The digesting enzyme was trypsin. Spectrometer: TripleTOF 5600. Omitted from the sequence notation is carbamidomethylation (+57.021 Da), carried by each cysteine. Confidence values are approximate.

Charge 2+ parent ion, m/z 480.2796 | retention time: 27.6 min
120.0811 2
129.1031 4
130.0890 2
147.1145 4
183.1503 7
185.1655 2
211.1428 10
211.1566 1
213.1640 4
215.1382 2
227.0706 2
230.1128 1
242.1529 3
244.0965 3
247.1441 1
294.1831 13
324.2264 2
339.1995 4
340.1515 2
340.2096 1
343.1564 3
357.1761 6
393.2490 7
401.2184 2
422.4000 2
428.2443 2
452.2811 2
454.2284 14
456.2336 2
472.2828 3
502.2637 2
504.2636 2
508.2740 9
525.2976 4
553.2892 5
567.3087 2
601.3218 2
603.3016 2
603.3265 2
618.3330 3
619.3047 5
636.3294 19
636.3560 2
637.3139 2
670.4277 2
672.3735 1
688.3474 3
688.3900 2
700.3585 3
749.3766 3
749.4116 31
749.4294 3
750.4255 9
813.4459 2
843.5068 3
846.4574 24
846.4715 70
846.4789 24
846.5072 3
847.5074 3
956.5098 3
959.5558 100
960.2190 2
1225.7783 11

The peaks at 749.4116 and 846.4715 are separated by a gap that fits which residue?
Spacing 97.0599 -> proline (P), residue mass 97.0528.

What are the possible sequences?
LPLQDVFK (99%)

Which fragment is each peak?
147.1145 y_1 +K
294.1831 y_2 +F
393.2490 y_3 +V
508.2740 y_4 +D
636.3294 y_5 +Q
749.4116 y_6 +L
846.4715 y_7 +P
211.1428 b_2 +LP
324.2264 b_3 +L
452.2811 b_4 +Q
567.3087 b_5 +D
813.4459 b_7 +VF
129.1031 y_1-H2O
618.3330 y_5-H2O
619.3047 y_5-NH3
183.1503 a_2
959.5558 p
339.1995 PLQ internal
343.1564 QDV internal
357.1761 LQD internal
454.2284 PLQD internal
700.3585 PLQDVF internal
120.0811 F immonium